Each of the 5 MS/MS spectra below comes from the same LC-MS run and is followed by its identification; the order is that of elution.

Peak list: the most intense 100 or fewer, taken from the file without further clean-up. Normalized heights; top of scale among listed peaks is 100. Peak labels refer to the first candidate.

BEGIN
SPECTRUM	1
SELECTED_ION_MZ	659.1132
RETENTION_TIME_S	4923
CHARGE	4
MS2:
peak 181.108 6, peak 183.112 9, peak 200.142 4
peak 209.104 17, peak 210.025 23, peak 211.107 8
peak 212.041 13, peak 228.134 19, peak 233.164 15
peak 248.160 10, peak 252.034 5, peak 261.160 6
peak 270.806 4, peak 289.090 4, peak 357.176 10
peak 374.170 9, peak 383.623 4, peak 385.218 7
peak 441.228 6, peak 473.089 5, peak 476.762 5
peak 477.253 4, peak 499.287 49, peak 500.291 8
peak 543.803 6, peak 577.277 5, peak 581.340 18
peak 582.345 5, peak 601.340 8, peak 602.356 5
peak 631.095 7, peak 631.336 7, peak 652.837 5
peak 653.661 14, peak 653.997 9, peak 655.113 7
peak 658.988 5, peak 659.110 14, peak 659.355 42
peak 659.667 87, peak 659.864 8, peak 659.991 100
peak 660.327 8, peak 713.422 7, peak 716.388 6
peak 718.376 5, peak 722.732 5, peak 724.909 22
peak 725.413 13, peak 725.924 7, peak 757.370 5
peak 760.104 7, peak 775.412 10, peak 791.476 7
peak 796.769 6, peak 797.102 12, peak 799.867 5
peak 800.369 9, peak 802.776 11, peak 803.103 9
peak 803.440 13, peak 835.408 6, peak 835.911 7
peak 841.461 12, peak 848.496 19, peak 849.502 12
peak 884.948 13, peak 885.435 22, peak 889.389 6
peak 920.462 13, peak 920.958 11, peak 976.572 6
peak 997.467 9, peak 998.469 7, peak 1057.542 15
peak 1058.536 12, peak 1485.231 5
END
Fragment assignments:
a2	200.142
b2-17	211.107
b2	228.134
y2	248.160
b3	357.176
int PFE	374.170
y3	385.218
b12^3	477.253
y5	581.340
y5 iso1	582.345
prec^4	659.110
prec^4 iso1	659.355
y13^2	724.909
y13^2 iso1	725.413
y7	791.476
y21^3	802.776
y21^3 iso1	803.103
y21^3 iso2	803.440
y8	848.496
y8 iso1	849.502
Best candidate: LNEIDKESQKPFEVKGPLPVHTK [90%]
Formula: C119H193N31O36
Calculated monoisotopic mass: 2632.4225 Da
Intensity explained: 27%
Cleavages seen: 9 of 22

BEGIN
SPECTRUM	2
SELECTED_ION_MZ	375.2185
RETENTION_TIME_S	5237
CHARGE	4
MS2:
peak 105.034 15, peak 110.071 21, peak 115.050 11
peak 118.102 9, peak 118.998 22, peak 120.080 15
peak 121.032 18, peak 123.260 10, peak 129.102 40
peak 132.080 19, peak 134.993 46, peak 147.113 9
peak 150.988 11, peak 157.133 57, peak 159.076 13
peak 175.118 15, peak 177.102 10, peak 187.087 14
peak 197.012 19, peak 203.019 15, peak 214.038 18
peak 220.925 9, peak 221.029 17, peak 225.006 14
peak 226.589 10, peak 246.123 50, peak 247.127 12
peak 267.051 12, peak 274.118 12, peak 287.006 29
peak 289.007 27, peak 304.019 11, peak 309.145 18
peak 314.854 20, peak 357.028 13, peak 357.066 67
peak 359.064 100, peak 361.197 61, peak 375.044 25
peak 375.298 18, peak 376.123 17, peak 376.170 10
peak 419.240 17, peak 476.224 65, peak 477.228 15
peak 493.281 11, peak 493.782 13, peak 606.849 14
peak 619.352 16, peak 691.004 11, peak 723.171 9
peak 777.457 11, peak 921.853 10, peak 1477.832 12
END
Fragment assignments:
Imm-H	110.071
Imm-F	120.080
y1-18	129.102
y1	147.113
a2	157.133
b8^2	361.197
y8^2	493.281
y8^2 iso1	493.782
y11^2	606.849
b12^2	619.352
y6	777.457
Best candidate: ALTGGIAHLFKQNK [90%]
Formula: C68H112N20O18
Calculated monoisotopic mass: 1496.8463 Da
Intensity explained: 23%
Cleavages seen: 5 of 13

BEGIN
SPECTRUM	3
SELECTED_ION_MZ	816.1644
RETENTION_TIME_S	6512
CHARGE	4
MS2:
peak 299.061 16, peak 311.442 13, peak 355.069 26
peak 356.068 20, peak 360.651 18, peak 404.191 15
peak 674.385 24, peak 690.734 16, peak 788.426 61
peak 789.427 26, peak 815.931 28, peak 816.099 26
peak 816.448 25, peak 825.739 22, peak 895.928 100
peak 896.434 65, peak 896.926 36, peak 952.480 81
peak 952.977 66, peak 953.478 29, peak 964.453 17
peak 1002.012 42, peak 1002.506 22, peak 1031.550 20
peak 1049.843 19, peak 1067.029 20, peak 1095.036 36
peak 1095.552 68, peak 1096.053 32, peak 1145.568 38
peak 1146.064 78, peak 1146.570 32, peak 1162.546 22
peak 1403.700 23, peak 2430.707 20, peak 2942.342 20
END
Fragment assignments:
b6	674.385
b7	788.426
b7 iso1	789.427
y16^2	895.928
y16^2 iso1	896.434
y17^2	952.480
y17^2 iso1	952.977
y17^2 iso2	953.478
y18^2	1002.012
y18^2 iso1	1002.506
y20^2	1095.036
y21^2	1145.568
y21^2 iso1	1146.064
y21^2 iso2	1146.570
y13	1403.700
Best candidate: KTFPTVNPSTGEVIC[+57.0215]QVAEGDKEDVDKAVK [90%]
Formula: C140H229N37O50S
Calculated monoisotopic mass: 3260.6235 Da
Intensity explained: 59%
Cleavages seen: 8 of 29

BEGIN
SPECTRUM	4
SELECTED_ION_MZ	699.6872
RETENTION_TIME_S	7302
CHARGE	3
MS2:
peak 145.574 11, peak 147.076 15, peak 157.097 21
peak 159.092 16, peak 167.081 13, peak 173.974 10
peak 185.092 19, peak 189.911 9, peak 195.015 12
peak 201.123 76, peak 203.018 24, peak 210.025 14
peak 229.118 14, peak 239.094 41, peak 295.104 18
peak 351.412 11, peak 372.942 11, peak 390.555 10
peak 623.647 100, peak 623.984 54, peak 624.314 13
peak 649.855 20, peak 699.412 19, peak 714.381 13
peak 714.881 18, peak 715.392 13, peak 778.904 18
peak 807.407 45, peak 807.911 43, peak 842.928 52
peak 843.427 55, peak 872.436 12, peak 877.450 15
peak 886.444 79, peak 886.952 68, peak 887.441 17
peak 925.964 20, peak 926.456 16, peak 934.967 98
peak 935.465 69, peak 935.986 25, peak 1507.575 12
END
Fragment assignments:
int PS-28	157.097
int PS-18	167.081
int PS	185.092
a2	201.123
b2	229.118
y17^3	623.647
y17^3 iso1	623.984
y17^3 iso2	624.314
y11^2	649.855
y12^2	714.381
y12^2 iso1	714.881
y13^2	778.904
y14^2	807.407
y14^2 iso1	807.911
y15^2	842.928
y15^2 iso1	843.427
y16-18^2	877.450
y16^2	886.444
y16^2 iso1	886.952
y17-18^2	925.964
y17^2	934.967
y17^2 iso1	935.465
Best candidate: DLPSAGEEILEVESEPRAR [90%]
Formula: C88H145N25O34
Calculated monoisotopic mass: 2096.0386 Da
Intensity explained: 75%
Cleavages seen: 7 of 18

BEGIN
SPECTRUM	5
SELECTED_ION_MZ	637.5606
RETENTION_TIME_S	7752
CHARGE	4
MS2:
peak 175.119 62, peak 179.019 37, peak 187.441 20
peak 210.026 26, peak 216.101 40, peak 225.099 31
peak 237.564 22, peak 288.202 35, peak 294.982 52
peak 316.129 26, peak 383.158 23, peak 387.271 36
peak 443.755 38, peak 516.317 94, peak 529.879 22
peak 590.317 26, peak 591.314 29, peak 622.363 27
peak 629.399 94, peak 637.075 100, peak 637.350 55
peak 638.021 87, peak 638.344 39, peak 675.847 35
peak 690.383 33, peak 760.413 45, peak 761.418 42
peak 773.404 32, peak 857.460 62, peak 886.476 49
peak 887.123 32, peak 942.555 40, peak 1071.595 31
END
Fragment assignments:
y1	175.119
int HS	225.099
y2	288.202
b2	316.129
y3	387.271
y4	516.317
y5	629.399
y15^2	857.460
y8	942.555
y9	1071.595
Best candidate: WEYMHSPSENSKEAEILEVLR [90%]
Formula: C112H171N29O37S
Calculated monoisotopic mass: 2546.2111 Da
Intensity explained: 36%
Cleavages seen: 9 of 20

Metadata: The study's record names Homo sapiens and Mus musculus. The proteins had been digested by trypsin. Instrument = Q Exactive.